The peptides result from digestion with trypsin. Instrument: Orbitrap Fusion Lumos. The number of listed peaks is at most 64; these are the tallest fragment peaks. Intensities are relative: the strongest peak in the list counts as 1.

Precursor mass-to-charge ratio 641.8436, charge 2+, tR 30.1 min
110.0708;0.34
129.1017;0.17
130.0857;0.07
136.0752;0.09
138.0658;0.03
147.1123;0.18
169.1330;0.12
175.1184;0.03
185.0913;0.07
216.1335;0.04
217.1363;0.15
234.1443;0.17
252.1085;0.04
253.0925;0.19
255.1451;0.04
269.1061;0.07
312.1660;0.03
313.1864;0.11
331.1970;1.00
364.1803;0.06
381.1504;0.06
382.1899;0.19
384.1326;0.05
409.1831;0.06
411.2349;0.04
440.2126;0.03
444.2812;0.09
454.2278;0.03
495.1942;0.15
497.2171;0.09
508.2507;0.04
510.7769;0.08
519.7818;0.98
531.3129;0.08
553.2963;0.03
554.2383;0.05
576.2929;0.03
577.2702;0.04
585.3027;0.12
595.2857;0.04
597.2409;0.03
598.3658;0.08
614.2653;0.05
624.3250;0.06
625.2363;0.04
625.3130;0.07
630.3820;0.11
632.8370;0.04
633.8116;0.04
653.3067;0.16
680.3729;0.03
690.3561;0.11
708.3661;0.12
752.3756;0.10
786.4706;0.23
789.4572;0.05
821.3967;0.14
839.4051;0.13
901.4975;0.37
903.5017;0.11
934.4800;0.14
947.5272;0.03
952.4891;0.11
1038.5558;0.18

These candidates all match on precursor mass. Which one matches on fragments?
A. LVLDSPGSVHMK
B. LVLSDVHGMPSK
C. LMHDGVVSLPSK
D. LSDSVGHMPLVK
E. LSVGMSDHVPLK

(C)
Matching the b and y ions to the spectrum gives 2 for A, 6 for B, 18 for C, 2 for D and 2 for E.

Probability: 99%
Fragment matches: 147.1123 = y1, 234.1443 = y2, 331.1970 = y3, 444.2812 = y4, 531.3129 = y5, 630.3820 = y6, 786.4706 = y8, 901.4975 = y9, 1038.5558 = y10, 519.7818 = y10²⁺, 585.3027 = y11²⁺, 382.1899 = b3, 497.2171 = b4, 554.2383 = b5, 653.3067 = b6, 752.3756 = b7, 839.4051 = b8, 952.4891 = b9, 129.1017 = y1-H2O, 130.0857 = y1-NH3, 216.1335 = y2-H2O, 313.1864 = y3-H2O, 510.7769 = y10-H2O²⁺, 576.2929 = y11-H2O²⁺, 364.1803 = b3-H2O, 821.3967 = b8-H2O, 934.4800 = b9-H2O, 217.1363 = a2, 625.3130 = a6, 632.8370 = parent-H2O²⁺, 185.0913 = int. PS, 253.0925 = int. HD, 269.1061 = int. MH, 384.1326 = int. MHD, 409.1831 = int. HDGV, 110.0708 = H immonium